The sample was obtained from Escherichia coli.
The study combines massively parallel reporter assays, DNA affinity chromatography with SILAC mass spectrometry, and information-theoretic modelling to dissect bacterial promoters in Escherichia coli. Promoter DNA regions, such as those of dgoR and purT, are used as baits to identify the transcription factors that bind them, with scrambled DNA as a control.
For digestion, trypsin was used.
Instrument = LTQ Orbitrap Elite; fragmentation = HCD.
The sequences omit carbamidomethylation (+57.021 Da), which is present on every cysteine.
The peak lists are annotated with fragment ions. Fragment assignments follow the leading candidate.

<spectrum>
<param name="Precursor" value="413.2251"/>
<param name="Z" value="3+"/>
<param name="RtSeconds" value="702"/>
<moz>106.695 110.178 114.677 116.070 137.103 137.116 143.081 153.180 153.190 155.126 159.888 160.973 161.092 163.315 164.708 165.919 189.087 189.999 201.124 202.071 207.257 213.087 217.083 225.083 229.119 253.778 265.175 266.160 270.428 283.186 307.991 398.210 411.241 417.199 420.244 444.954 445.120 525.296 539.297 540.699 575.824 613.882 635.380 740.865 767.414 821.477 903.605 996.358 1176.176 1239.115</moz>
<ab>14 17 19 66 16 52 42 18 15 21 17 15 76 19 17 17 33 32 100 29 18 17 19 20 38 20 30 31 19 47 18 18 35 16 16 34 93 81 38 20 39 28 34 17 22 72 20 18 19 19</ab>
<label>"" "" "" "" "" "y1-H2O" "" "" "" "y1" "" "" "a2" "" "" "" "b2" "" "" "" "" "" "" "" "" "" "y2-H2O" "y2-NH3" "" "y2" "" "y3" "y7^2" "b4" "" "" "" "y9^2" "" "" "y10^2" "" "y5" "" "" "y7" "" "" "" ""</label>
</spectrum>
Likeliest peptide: STDISVK(+8)TDQK(+8)
Probability: 99%
Modifications: a heavy SILAC label on K7 and a heavy SILAC label on K11; Molecular formula: C38[13C]12H88N10[15N]4O21; Calculated monoisotopic mass: 1236.6532 Da; Error: +0.2 ppm; Explained intensity: 38%; Protein match: Osmotically-inducible protein Y (osmY, P0AFH8); Position in protein: 75-85; Neutral mass: 1236.653 Da; Residues whose order the peaks leave open: D3-I4, S5-V6, K7-T8